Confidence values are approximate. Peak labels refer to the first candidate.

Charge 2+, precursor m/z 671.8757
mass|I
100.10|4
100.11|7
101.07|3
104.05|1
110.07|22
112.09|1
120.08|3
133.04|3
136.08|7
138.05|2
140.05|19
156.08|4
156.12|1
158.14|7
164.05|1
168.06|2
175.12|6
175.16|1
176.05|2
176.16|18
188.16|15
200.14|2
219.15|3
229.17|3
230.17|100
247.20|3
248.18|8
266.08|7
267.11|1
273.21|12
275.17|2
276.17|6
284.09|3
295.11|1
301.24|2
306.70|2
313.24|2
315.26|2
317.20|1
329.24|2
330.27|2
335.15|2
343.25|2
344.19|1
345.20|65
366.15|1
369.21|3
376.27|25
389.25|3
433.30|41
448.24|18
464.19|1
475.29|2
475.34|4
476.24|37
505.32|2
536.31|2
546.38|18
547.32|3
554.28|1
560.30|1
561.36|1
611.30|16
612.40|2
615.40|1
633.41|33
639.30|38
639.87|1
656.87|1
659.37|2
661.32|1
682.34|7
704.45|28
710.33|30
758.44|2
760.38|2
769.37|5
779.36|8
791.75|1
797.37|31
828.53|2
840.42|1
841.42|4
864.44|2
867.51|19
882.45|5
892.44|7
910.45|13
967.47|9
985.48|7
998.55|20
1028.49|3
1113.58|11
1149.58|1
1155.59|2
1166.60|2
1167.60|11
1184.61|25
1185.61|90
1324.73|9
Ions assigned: 376.27: y1 +K(tmt); 433.30: y2 +G; 546.38: y3 +L; 633.41: y4 +S; 704.45: y5 +A; 867.51: y6 +Y; 998.55: y7 +M; 345.20: b1 +(tmt)-D; 476.24: b2 +M; 639.30: b3 +Y; 710.33: b4 +A; 797.37: b5 +S; 910.45: b6 +L; 967.47: b7 +G; 615.40: y4-H2O; 779.36: b5-H2O; 892.44: b6-H2O; 317.20: a1; 448.24: a2; 611.30: a3; 682.34: a4; 769.37: a5; 882.45: a6; 267.11: int(MY-CO); 295.11: int(MY); 366.15: int(MYA); 104.05: imm M; 136.08: imm Y; 230.17: whole tag
Peptide matches: {"(tmt)-DMYASLGK(tmt)": "99%"}
Elemental formula: C54[13C]8H101N11[15N]2O17S
Precursor error: +0.0 ppm
Matched intensity: 60%
Bonds covered: 7 of 7
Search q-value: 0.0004
Observed mass: 1341.737 Da
Residues the ladder does not order: none

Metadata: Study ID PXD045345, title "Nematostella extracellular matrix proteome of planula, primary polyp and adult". Derived from Nematostella vectensis. The sample: material: decellularized mesoglea (extracellular matrix). For digestion, trypsin was used. Analysis was carried out on Q Exactive.